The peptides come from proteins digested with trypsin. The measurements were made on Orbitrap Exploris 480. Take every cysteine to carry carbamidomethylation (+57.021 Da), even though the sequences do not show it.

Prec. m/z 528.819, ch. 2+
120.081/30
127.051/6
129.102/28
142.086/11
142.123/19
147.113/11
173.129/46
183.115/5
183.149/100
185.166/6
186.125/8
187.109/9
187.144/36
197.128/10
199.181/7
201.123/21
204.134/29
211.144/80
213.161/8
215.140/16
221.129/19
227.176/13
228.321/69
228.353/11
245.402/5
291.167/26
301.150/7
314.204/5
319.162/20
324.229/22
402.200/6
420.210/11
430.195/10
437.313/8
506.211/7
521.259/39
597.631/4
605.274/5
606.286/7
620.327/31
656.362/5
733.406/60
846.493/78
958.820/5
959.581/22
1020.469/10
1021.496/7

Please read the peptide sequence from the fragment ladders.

Precursor m/z 528.819 at 2+ works out to 1055.623 Da neutral mass.

y ions read from the C-terminal end; the starting point is water plus a proton (19.018):
y1 147.113: +128.095 = K
y2 204.134: +57.021 = G
y3 291.167: +87.033 = S
y4 420.210: +129.043 = E
y5 521.259: +101.049 = T
y6 620.327: +99.068 = V
y7 733.406: +113.079 = L/I
y8 846.493: +113.087 = L/I
y9 959.581: +113.088 = L/I
Last y ion to whole peptide (MH+): 97.05 = P

From a start of one proton (1.007), the b ions read from the N-terminal end:
b2 211.144: +210.137 = possibly L/I + P
b3 324.229: +113.085 = L/I
b4 437.313: +113.084 = L/I

Peptide match PLILVTESGK; calc. mass 1055.623 Da. Telling L from I takes more than these masses.

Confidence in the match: very strong
Ions assigned: 129.102 = y1-H2O, 147.113 = y1, 173.129 = int(VT-CO), 183.115 = int(VT-H2O), 183.149 = a2, 185.166 = int(LV-CO), 186.125 = y2-H2O, 187.109 = y2-NH3, 199.181 = int(LI-CO), 201.123 = int(VT), 204.134 = y2, 211.144 = b2, 213.161 = int(LV), 227.176 = int(LI), 291.167 = y3, 324.229 = b3, 402.200 = y4-H2O, 420.210 = y4, 437.313 = b4, 521.259 = y5, 620.327 = y6, 733.406 = y7, 846.493 = y8, 959.581 = y9